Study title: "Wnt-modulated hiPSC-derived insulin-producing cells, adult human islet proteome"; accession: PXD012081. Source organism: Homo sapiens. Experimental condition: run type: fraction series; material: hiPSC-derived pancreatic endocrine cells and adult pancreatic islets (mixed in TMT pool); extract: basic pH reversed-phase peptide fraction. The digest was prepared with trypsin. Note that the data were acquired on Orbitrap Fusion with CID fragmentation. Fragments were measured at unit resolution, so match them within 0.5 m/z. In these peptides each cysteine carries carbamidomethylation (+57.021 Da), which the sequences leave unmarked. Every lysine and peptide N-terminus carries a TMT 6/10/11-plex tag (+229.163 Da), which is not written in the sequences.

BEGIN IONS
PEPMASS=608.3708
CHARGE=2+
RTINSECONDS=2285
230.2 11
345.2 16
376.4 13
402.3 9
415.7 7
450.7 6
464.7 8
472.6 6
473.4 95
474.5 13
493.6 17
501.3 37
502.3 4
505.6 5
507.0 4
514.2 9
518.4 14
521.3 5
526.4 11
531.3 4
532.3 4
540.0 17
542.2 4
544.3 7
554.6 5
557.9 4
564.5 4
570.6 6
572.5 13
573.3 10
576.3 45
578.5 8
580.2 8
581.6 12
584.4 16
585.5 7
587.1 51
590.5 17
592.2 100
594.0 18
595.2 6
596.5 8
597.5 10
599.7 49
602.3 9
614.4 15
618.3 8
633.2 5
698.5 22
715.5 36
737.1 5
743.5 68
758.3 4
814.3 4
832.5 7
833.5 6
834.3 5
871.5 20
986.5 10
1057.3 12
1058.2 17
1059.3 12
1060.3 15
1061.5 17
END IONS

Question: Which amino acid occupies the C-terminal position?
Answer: It is lysine (K).

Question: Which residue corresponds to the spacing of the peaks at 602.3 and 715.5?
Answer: Subtraction gives 113.2, which matches the residue mass of leucine or isoleucine (L/I) (113.1).

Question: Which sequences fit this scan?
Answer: DGVLEPK (confidence 0.99)

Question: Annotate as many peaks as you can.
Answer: y2 (473.4); b5 (743.5); precursor-H2O++ (599.7); b3 (501.3); y4 (715.5); y4-NH3 (698.5); y6 (871.5); b1 (345.2); y3-H2O (584.4); b4 (614.4); y1 (376.4); y2 isotope (474.5); y3 (602.3); b2 (402.3); b4-H2O (596.5); b3 isotope (502.3)

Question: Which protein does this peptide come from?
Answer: RalA-binding protein 1 (RALBP1, Q15311), residues 623 to 629.